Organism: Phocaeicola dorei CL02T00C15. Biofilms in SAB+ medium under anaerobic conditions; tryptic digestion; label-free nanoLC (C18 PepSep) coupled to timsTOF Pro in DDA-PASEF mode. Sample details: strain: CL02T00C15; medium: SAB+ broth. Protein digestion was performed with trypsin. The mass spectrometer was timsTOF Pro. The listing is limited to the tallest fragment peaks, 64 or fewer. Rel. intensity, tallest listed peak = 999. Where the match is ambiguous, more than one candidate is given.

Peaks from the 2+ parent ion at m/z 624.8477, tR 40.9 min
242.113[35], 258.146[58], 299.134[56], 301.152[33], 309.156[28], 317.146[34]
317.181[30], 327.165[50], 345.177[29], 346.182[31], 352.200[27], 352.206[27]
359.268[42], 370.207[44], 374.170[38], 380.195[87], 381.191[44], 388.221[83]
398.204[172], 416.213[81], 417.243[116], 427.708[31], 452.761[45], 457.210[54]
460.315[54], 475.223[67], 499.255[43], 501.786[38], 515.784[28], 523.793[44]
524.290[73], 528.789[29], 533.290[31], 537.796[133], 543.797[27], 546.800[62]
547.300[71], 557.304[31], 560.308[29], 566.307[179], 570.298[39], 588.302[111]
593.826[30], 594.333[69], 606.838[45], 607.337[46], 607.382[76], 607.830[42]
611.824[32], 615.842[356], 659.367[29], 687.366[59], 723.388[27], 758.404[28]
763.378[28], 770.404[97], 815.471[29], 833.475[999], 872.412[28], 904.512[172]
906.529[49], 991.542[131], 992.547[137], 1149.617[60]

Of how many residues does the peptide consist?
Its length is 12 residues.

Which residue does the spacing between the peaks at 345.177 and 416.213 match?
The interval measures 71.036 and matches alanine (A), residue mass 71.037.

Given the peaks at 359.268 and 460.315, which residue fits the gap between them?
Spacing 101.047 -> threonine (T), residue mass 101.048.

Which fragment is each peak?
y3 (359.27), y4 (460.32), y5 (607.38), y7 (833.48), y7(2+) (417.24), y8 (904.51), y8(2+) (452.76), y9 (991.54), y10(2+) (546.80), y11 (1149.62), b3 (258.15), b4 (345.18), b5 (416.21), y7-18 (815.47), y10-18(2+) (537.80), y11-18(2+) (566.31), b4-18 (327.17), b5-18 (398.20), b9-18 (872.41), a4 (317.18), a5 (388.22), precursor-18(2+) (615.84), internal GTSA (317.15), internal PEF (374.17), internal PEFT (475.22), internal PEFTL (588.30), y10(2+) iso1 (547.30), y9 iso1 (992.55)

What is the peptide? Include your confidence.
VGTSAPEFTLVK
Estimated probability: 99%

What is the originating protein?
Thiol peroxidase (tpx, A0AB35C2C6), residues 20 to 31.

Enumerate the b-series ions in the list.
b3, b4 and b5.

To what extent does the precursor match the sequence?
theoretical_mz=624.8454; error=+3.8 ppm.